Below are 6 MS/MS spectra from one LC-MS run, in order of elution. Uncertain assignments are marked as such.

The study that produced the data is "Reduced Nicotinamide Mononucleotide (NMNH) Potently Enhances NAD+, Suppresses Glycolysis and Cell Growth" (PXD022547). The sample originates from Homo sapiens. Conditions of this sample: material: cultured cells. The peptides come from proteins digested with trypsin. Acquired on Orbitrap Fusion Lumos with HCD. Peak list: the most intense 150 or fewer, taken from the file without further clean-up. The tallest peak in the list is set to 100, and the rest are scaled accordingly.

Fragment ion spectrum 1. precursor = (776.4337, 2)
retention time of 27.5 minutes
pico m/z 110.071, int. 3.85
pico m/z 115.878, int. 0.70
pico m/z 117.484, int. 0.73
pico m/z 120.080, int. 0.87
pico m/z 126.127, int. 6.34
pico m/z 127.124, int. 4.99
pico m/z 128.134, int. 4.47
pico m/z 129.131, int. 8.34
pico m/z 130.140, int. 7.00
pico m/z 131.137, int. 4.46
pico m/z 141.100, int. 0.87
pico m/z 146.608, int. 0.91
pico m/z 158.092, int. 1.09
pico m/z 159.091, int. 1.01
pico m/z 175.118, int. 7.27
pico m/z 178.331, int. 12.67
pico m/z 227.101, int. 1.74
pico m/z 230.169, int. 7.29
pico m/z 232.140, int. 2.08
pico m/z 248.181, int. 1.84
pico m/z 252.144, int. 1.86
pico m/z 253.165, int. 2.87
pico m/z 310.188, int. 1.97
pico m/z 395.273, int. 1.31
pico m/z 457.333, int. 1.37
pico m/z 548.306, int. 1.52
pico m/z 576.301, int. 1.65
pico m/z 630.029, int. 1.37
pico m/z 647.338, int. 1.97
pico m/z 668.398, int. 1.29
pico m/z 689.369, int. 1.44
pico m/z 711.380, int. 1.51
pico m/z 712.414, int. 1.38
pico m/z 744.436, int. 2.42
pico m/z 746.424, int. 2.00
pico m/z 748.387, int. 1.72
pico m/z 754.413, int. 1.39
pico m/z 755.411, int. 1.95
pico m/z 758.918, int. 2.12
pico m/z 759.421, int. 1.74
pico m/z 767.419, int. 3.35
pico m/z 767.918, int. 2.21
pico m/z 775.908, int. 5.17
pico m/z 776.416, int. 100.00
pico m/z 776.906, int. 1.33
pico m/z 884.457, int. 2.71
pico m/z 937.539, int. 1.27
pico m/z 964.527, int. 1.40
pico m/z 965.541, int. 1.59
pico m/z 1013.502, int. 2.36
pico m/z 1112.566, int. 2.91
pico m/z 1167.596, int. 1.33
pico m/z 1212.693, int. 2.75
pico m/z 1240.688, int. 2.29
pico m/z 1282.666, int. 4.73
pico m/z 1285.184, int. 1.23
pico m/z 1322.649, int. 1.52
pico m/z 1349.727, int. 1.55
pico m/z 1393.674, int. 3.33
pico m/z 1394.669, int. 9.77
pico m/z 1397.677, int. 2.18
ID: IRGIVEESVTGVHR
Confidence: very high
Chemical formula: C66H114N22O21
Error: -0.0 ppm
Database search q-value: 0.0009
Protein: S-adenosylhomocysteine hydrolase-like protein 1 (AHCYL1, O43865)
Species: Homo sapiens
Observed mass: 1550.853 Da
Stretches of unproven order: I1-R2, G3-I4, S8-V12
Matched peaks: immonium H 110.071, reporter 126.127, reporter 127.124, reporter 128.134, reporter 129.131, reporter 130.140, reporter 131.137, y1-NH3 158.092, y1 175.118, b2-NH3 253.165, b3-NH3 310.188, b6 668.398, b13^2+ 689.369, y13-NH3^2+ 711.380, y7 755.411, parent-H2O^2+ 767.419, parent-H2O^2+ iso1 767.918, y8 884.457, b9-H2O 965.541, y9 1013.502, y10 1112.566, a12 1212.693, b12 1240.688, y12 1282.666

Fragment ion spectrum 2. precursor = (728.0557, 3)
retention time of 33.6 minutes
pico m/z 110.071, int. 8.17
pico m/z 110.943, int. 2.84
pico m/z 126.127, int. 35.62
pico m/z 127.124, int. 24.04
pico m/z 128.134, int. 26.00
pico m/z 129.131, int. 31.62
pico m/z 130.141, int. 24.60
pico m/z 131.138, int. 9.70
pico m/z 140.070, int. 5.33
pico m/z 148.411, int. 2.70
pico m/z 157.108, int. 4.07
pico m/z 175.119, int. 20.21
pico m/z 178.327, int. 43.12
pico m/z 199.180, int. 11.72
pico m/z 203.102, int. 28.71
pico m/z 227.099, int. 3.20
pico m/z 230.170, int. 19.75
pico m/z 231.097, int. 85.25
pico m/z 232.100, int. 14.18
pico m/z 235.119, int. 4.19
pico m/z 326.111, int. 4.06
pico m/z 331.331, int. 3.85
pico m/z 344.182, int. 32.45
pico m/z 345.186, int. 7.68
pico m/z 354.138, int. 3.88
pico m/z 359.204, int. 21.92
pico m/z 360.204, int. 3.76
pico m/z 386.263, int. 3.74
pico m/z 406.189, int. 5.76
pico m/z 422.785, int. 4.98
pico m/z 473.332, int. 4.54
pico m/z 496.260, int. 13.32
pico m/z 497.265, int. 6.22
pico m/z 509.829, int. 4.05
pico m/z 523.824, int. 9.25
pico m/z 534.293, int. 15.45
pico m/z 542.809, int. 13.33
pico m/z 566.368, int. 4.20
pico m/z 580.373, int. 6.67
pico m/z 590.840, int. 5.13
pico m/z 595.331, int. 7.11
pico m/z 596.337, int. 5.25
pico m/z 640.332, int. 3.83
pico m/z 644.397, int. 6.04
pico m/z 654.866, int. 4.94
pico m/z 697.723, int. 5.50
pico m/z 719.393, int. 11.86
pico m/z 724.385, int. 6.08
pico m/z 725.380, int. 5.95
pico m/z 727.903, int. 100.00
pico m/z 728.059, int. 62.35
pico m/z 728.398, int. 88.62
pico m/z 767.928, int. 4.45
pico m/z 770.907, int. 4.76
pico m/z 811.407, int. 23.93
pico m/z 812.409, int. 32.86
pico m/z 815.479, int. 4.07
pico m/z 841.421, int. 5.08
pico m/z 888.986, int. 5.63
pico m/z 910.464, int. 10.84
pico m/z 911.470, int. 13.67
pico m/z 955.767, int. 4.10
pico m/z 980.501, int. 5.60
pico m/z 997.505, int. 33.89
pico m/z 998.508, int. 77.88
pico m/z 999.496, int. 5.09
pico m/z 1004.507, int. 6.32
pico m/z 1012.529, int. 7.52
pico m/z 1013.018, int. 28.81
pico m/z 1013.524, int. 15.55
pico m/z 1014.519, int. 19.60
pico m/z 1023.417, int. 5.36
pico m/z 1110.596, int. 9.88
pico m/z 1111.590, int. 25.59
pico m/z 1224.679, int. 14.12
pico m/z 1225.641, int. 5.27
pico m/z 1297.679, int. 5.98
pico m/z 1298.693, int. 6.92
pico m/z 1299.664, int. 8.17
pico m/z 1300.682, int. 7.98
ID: (tmt)-KK(tmt)EAMIQC(cam)SLEAC(cam)R
Confidence: low
Next best: K(tmt)K(tmt)EAMIQC(cam)SLEAC(cam)R (very low)
The fragments leave the site open.
Observed mass: 2181.145 Da
Matched peaks under the best match: reporter 126.127, reporter 127.124, reporter 128.134, reporter 129.131, reporter 130.141, reporter 131.138, y1-H2O 157.108, y1 175.119, cleaved tag 230.170, y3 406.189, b3^2+ 422.785, b5^2+ 523.824, b6^2+ 580.373, b7^2+ 644.397, parent^3+ 728.059, parent^3+ iso1 728.398, b9^2+ 767.928, b11^2+ 888.986, b13^2+ 1004.507, y8 1023.417

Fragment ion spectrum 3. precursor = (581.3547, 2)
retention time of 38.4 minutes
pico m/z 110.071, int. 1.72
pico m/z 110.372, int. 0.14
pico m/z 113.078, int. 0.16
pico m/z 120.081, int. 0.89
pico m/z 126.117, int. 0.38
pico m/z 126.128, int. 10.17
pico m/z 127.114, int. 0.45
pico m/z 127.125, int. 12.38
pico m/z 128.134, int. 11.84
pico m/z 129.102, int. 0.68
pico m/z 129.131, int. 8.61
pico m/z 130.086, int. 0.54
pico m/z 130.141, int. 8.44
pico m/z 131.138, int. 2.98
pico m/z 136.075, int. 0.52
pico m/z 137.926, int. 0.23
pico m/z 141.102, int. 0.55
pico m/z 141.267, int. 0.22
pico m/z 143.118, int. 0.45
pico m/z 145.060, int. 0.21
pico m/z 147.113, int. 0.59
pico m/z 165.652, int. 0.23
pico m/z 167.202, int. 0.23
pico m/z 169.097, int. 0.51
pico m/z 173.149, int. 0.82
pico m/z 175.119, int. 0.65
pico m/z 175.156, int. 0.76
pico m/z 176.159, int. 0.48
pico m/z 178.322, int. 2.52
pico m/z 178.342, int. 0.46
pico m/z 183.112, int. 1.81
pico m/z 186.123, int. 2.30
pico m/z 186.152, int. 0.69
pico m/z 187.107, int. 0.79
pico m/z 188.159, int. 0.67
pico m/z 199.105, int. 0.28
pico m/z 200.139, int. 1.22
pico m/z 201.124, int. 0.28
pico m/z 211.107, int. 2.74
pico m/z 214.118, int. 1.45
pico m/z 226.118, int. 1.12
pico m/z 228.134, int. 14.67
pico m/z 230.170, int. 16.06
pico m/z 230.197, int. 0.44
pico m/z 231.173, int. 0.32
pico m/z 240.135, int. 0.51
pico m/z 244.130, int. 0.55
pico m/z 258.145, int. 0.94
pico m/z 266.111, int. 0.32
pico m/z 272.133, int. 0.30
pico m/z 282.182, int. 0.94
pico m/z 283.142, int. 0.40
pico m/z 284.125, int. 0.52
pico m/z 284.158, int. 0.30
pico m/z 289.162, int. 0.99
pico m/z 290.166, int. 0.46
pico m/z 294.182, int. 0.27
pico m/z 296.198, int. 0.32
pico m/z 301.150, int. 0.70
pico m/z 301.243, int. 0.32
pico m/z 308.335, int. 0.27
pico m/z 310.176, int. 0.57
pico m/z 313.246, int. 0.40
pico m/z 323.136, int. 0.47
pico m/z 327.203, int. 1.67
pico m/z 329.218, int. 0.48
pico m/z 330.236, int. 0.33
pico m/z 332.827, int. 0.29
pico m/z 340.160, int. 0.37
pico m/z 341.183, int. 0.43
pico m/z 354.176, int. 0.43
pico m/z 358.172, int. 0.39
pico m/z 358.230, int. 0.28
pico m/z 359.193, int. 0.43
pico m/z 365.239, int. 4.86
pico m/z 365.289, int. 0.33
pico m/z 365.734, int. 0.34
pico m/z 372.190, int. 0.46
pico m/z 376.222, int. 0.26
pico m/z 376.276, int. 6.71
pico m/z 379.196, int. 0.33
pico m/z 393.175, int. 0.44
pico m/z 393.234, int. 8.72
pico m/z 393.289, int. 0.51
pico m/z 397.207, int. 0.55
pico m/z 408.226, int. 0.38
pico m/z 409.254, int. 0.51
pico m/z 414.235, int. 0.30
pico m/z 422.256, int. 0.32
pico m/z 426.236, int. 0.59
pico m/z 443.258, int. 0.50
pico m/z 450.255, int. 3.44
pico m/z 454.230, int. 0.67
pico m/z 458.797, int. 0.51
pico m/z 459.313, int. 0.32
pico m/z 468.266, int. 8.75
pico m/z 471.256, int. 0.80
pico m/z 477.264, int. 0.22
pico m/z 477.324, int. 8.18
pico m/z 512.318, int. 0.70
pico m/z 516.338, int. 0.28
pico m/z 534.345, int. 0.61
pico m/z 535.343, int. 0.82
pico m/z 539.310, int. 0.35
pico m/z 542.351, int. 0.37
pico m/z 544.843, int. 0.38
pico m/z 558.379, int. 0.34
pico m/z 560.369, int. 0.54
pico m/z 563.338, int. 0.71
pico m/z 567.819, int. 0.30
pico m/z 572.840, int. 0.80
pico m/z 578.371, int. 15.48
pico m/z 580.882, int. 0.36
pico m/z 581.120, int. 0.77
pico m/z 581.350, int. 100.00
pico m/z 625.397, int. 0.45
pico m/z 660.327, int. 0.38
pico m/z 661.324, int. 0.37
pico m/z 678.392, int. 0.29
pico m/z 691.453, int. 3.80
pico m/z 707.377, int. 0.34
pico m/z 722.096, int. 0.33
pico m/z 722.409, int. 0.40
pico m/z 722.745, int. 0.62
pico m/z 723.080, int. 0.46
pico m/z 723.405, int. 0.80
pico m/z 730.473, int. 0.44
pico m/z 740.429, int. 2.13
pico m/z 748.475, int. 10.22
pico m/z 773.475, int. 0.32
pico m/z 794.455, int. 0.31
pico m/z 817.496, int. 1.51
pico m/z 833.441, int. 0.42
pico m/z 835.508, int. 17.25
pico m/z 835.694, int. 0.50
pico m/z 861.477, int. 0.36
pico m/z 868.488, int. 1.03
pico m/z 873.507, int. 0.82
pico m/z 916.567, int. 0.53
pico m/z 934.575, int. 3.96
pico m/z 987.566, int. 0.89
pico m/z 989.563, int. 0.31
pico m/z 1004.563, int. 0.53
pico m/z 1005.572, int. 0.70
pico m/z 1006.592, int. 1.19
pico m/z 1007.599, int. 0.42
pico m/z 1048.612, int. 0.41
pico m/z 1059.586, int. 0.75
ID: INVSGLTTK(tmt)
Confidence: very high
Chemical formula: C48[13C]4H93N12[15N]O16
Error: -1.7 ppm
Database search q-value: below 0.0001
Protein: Aspartate aminotransferase, cytoplasmic (GOT1, P17174)
Species: Homo sapiens
Observed mass: 1160.695 Da
Stretches of unproven order: none
Matched peaks: reporter 126.117, reporter 126.128, reporter 127.125, reporter 128.134, reporter 129.131, reporter 130.141, reporter 131.138, int SG 145.060, int VS-H2O 169.097, int NV-CO 186.123, int VS 187.107, a2 200.139, b2-NH3 211.107, int NV 214.118, int VSG-H2O 226.118, b2 228.134, cleaved tag 230.170, cleaved tag iso1 231.173, int SGL-H2O 240.135, int VSG 244.130, int SGL 258.145, int NVS-H2O 283.142, int NVS 301.150, b3-NH3 310.176, b3 327.203, int NVSG 358.172, int SGLT 359.193, y5-H2O^2+ 365.734, y1 376.276, b4-NH3 397.207, y6-H2O^2+ 409.254, b4 414.235, a5 443.258, b5-NH3 454.230, y2-H2O 459.313, b5 471.256, y2 477.324, parent-NH3^2+ 572.840, y3 578.371, y4 691.453, y5 748.475, y6-H2O 817.496, y6 835.508, y7-H2O 916.567, y7 934.575, y8 1048.612

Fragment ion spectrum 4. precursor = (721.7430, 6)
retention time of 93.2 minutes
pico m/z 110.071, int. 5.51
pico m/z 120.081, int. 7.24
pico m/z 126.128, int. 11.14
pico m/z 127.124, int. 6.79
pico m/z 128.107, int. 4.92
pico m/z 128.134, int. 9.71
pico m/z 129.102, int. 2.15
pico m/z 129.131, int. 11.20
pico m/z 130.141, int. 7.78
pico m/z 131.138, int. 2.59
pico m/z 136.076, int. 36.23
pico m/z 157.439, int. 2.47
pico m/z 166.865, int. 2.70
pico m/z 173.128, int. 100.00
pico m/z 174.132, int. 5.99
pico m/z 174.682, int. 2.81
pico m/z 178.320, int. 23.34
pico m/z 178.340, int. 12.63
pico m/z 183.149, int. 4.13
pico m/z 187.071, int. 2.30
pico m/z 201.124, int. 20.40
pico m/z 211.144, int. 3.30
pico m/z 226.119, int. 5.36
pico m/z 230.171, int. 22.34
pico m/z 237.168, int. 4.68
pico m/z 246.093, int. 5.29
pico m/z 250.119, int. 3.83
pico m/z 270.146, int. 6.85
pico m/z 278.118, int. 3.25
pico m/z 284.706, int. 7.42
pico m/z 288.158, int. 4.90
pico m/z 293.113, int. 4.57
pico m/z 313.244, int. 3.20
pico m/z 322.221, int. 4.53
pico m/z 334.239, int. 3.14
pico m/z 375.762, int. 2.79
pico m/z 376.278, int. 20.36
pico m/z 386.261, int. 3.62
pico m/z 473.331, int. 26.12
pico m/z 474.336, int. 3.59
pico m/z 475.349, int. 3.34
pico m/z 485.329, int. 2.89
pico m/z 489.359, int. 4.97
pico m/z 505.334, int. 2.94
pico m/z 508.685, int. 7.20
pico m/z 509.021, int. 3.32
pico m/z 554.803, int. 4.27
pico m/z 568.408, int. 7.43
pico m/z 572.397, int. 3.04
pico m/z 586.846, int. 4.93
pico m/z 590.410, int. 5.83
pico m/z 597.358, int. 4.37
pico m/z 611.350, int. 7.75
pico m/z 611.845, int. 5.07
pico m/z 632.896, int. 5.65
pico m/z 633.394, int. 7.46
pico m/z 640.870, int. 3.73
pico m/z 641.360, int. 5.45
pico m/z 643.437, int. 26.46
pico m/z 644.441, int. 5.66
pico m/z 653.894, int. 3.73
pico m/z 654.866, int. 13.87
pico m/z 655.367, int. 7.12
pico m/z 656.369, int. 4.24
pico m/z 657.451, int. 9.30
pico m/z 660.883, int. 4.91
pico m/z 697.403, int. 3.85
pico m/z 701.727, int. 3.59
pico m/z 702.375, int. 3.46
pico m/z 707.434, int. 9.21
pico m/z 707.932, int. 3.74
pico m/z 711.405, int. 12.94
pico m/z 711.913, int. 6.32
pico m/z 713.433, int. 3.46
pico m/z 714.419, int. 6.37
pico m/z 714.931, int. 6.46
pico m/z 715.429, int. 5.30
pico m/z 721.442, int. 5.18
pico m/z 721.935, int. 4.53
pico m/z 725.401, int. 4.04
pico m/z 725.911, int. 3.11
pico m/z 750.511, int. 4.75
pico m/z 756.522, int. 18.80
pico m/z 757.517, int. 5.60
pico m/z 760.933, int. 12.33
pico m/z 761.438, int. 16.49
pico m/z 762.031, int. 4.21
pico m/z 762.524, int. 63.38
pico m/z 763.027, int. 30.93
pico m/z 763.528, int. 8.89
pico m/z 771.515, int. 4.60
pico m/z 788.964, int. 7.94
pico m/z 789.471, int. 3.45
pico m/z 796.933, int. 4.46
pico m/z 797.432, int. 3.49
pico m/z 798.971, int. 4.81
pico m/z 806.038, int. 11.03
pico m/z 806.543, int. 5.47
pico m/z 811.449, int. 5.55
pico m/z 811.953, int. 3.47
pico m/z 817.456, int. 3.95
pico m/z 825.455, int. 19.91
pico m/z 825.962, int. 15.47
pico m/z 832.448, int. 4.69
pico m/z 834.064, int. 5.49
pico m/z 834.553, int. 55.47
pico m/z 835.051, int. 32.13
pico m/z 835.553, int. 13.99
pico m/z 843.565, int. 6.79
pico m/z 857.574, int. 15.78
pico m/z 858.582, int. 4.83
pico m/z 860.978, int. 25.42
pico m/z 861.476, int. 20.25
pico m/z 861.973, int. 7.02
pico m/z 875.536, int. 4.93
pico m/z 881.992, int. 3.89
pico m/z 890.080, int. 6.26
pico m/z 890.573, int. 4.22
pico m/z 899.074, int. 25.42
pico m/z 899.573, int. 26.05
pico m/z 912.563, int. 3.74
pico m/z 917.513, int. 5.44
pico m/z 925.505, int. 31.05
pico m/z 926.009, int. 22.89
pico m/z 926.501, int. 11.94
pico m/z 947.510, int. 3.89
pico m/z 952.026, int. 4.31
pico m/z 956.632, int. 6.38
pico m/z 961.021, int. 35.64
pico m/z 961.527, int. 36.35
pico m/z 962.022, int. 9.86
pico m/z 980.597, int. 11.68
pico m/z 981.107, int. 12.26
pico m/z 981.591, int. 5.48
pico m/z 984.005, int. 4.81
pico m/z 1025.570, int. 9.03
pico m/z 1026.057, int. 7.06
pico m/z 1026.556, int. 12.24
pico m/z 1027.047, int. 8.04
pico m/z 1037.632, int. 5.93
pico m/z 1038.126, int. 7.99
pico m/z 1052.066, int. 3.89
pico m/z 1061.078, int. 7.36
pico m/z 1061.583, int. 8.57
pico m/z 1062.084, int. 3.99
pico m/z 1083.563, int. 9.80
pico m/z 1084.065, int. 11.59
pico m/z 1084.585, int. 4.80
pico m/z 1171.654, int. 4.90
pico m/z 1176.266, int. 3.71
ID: (tmt)-NGQGFILVYSLVNQQSFQDIK(tmt)PM(ox)RDQIVRVK(tmt) selected as M+1
Confidence: low
Observed mass: 4324.414 Da (M+1 peak)
Matched peaks: immonium F 120.081, reporter 126.128, reporter 127.124, reporter 128.134, reporter 129.131, reporter 130.141, reporter 131.138, immonium Y 136.076, cleaved tag 230.171, y1 376.278, y2 475.349

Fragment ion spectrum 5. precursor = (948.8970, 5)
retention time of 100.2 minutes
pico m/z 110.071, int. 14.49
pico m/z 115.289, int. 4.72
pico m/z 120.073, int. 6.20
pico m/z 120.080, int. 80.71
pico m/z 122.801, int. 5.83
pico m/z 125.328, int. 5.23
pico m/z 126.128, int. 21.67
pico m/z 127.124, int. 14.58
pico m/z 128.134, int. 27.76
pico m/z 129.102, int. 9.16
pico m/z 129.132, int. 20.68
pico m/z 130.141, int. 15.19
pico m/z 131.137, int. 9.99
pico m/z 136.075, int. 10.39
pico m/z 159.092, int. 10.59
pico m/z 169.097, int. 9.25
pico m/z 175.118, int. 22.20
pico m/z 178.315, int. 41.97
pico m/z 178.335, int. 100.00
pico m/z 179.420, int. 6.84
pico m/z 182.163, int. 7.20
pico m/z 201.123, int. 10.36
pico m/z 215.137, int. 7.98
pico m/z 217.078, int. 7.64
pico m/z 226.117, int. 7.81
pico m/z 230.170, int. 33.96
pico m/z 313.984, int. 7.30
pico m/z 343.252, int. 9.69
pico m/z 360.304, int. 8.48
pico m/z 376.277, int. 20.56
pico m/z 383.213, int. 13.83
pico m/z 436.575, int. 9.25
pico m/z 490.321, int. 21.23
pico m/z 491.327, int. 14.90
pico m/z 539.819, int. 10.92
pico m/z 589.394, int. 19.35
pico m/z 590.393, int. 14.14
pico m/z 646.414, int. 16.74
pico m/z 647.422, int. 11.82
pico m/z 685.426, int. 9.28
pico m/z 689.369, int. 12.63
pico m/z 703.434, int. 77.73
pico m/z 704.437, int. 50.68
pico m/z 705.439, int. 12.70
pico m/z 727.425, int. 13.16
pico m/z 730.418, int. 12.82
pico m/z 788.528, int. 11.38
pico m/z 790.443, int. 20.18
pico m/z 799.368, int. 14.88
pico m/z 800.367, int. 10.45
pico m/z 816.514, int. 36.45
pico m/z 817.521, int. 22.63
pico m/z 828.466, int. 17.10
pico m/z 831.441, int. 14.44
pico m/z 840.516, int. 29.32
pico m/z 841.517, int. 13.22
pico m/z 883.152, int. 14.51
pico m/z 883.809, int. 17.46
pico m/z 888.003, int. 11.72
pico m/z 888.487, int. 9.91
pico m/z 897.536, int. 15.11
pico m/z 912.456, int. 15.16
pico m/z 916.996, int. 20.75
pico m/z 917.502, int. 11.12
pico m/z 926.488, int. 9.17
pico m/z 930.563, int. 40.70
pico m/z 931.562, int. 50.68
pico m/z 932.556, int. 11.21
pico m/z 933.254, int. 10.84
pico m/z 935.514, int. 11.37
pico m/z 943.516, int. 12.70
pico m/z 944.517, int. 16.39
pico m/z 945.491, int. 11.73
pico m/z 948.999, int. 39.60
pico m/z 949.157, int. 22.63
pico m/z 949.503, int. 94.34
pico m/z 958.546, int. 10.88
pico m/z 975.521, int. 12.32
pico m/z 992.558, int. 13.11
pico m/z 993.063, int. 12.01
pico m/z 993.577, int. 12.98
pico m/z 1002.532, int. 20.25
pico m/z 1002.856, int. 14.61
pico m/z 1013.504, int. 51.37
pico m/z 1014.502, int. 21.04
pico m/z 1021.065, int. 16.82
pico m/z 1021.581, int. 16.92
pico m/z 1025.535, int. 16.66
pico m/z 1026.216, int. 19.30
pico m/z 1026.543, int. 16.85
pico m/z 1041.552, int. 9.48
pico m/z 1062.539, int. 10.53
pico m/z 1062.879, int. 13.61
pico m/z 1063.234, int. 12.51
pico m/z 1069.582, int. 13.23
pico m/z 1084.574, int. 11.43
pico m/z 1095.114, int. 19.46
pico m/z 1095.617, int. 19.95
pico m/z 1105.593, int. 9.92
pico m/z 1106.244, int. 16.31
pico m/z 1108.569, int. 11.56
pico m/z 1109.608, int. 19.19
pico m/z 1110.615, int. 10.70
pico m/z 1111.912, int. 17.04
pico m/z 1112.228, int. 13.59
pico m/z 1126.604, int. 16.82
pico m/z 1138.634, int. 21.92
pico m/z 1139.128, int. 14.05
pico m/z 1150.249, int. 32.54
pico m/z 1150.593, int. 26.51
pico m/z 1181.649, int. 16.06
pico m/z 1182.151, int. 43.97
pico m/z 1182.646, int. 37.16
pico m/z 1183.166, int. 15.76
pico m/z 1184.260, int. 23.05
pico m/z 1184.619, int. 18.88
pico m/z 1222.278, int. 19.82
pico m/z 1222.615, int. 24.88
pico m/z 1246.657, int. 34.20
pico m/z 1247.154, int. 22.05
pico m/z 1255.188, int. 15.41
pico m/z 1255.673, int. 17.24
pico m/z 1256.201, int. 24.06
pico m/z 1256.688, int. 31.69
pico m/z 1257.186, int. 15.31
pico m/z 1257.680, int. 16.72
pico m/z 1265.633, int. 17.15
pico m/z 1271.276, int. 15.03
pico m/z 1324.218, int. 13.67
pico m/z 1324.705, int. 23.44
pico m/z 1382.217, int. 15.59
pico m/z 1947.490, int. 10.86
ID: (tmt)-LFVGGLNFNTDEQALEDHFSSFGPISEVVVVK(tmt)DRETQR selected as M+2
Confidence: high
Chemical formula: C206[13C]8H331N53[15N]2O66
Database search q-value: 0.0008
Protein: RNA-binding protein 3 (RBM3, P98179)
Species: Homo sapiens
Observed mass: 4739.449 Da (M+2 peak)
Stretches of unproven order: F8-Q13, A14-H18, S20-F22, P24-D33, R34-Q37
Matched peaks: immonium H 110.071, immonium F 120.080, reporter 126.128, reporter 127.124, reporter 128.134, reporter 129.132, reporter 130.141, reporter 131.137, y1 175.118, cleaved tag 230.170, b1 343.252, b2 490.321, b3 589.394, b3 iso1 590.393, b4 646.414, b4 iso1 647.422, b5-H2O 685.426, y5 689.369, b5 703.434, b5 iso1 704.437, b5 iso2 705.439, b6 816.514, b6 iso1 817.521, b7 930.563, b7 iso1 931.562, y14-NH3^2+ 935.514, y15^2+ 992.558, y15^2+ iso1 993.063, y16^2+ 1021.065, y25^3+ 1025.535, y19^2+ 1181.649, y19^2+ iso1 1182.151, y19^2+ iso2 1182.646, y20-NH3^2+ 1246.657, y20-NH3^2+ iso1 1247.154, y20^2+ 1255.188

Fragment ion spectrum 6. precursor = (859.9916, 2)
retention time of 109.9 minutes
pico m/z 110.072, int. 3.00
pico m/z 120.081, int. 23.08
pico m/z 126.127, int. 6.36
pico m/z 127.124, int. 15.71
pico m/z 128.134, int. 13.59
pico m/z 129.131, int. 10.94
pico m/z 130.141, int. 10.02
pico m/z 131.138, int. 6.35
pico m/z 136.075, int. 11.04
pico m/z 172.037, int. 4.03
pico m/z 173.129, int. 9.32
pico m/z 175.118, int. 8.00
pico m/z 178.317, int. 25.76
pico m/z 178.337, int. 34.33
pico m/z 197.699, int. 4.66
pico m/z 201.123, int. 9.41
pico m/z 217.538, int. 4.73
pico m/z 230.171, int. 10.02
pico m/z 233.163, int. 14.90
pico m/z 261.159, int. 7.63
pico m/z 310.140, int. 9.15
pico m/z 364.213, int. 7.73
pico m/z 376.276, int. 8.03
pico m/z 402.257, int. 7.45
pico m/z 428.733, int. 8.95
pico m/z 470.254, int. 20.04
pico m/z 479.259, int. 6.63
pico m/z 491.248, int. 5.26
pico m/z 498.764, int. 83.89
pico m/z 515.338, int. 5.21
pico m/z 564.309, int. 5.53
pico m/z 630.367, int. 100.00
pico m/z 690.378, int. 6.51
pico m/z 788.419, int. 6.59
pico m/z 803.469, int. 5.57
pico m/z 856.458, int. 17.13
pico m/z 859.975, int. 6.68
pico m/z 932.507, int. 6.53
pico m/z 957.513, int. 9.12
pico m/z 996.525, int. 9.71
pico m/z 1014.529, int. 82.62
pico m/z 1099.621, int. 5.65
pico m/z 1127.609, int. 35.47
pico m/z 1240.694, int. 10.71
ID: (tmt)-ATLDPETGLLFLSL
Confidence: very high
Chemical formula: C77[13C]4H132N15[15N]O24
Error: -1.1 ppm
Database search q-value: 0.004
Protein: Epiplakin (EPPK1, P58107)
Species: Homo sapiens
Observed mass: 1717.969 Da
Stretches of unproven order: A1-T2, P5-E6, F11-L14
Matched peaks: immonium F 120.081, reporter 126.127, reporter 127.124, reporter 128.134, reporter 129.131, reporter 130.141, reporter 131.138, y2-H2O 201.123, cleaved tag 230.171, int LF-CO 233.163, int LF 261.159, b2 402.257, b3 515.338, b4 630.367, b6 856.458, b7 957.513, b8-H2O 996.525, b8 1014.529, a9 1099.621, b9 1127.609, b10 1240.694